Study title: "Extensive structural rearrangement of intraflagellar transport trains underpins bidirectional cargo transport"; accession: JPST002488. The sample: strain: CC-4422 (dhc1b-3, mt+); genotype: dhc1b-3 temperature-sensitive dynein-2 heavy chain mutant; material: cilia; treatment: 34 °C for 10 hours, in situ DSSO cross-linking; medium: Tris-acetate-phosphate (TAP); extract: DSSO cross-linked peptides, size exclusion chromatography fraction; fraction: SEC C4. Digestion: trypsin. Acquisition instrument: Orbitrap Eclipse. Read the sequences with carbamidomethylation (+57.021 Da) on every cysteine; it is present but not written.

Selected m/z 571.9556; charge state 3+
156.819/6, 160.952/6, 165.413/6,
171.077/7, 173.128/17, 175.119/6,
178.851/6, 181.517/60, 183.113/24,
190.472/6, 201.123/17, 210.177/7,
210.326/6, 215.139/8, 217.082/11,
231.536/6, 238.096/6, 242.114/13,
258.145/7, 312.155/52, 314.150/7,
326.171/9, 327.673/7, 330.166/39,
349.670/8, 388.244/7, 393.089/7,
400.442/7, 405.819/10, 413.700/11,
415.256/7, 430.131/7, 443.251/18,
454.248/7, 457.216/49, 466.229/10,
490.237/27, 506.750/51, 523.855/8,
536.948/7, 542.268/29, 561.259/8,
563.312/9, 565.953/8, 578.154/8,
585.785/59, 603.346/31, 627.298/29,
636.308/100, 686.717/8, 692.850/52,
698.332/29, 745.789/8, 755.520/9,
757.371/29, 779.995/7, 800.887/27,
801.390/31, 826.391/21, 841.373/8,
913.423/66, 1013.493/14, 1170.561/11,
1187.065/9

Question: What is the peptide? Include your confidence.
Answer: LSEITSAVSGAAHGGGGSR
Conf.: 0.99

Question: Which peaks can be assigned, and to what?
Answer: 175.12: y1 +R; 490.24: y6; 627.30: y7 +H; 314.15: y7(2+); 698.33: y8 +A; 349.67: y8(2+); 826.39: y10 +GA; 413.70: y10(2+); 913.42: y11 +S; 457.22: y11(2+); 506.75: y12(2+) +V; 542.27: y13(2+) +A; 1170.56: y14 +S; 585.79: y14(2+); 636.31: y15(2+) +T; 692.85: y16(2+) +I; 757.37: y17(2+) +E; 800.89: y18(2+) +S; 201.12: b2 +LS; 330.17: b3 +E; 443.25: b4 +I; 183.11: b2-H2O; 312.16: b3-H2O; 173.13: a2; 415.26: a4; 565.95: precursor-H2O(3+); 215.14: IT internal; 217.08: SE internal; 258.15: SAV internal; 801.39: y18(2+)+i

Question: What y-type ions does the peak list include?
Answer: y1, y6, y7, y8, y10, y11, y12, y13, y14, y15, y16, y17 and y18.

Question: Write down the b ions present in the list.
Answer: b2, b3 and b4.

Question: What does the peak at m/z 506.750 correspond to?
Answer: Peak m/z 506.750 -> y12(2+): the last 12 residues (VSGAAHGGGGSR), charge 2+.

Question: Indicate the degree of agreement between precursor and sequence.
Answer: The deviation from the calculated m/z of 571.9553 is +0.5 ppm.